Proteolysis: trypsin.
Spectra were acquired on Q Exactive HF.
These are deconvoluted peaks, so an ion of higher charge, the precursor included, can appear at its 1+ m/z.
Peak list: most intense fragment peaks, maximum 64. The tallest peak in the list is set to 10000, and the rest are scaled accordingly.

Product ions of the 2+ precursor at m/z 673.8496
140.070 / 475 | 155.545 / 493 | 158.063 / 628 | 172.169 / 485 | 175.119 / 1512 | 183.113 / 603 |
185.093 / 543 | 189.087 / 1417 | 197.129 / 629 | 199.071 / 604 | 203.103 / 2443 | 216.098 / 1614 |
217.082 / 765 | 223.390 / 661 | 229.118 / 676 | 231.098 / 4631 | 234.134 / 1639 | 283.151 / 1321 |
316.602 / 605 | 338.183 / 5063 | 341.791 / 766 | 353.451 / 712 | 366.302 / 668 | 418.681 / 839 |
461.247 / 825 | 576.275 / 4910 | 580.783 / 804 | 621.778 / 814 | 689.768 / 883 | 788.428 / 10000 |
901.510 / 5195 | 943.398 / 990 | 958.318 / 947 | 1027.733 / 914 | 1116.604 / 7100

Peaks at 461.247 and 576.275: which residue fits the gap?
Spacing 115.028 -> aspartate (D), residue mass 115.027.

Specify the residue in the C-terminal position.
Arginine, R.

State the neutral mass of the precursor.
It is 1345.685 Da, since (m/z − 1.00728) × 2 gives that value.

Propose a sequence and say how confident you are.
TESQLIVDNATR [99%]

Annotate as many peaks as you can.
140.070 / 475 ? | 155.545 / 493 ? | 158.063 / 628 ? | 172.169 / 485 ? | 175.119 / 1512 y1 | 183.113 / 603 ? |
185.093 / 543 ? | 189.087 / 1417 internal ES-CO | 197.129 / 629 ? | 199.071 / 604 internal ES-H2O | 203.103 / 2443 a2 | 216.098 / 1614 internal SQ |
217.082 / 765 internal ES | 223.390 / 661 ? | 229.118 / 676 ? | 231.098 / 4631 b2 | 234.134 / 1639 ? | 283.151 / 1321 ? |
316.602 / 605 ? | 338.183 / 5063 ? | 341.791 / 766 ? | 353.451 / 712 ? | 366.302 / 668 ? | 418.681 / 839 ? |
461.247 / 825 y4 | 576.275 / 4910 y5 | 580.783 / 804 ? | 621.778 / 814 ? | 689.768 / 883 ? | 788.428 / 10000 y7 |
901.510 / 5195 y8 | 943.398 / 990 ? | 958.318 / 947 ? | 1027.733 / 914 ? | 1116.604 / 7100 y10

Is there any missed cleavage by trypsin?
Count: 0.

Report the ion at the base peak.
m/z 788.428 is assigned as y7, that is, the last 7 residues (IVDNATR), charge 1+.

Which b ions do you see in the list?
b2.

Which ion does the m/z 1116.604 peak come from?
m/z: 1116.604 | Ion: y10 | Description: the last 10 residues (SQLIVDNATR), charge 1+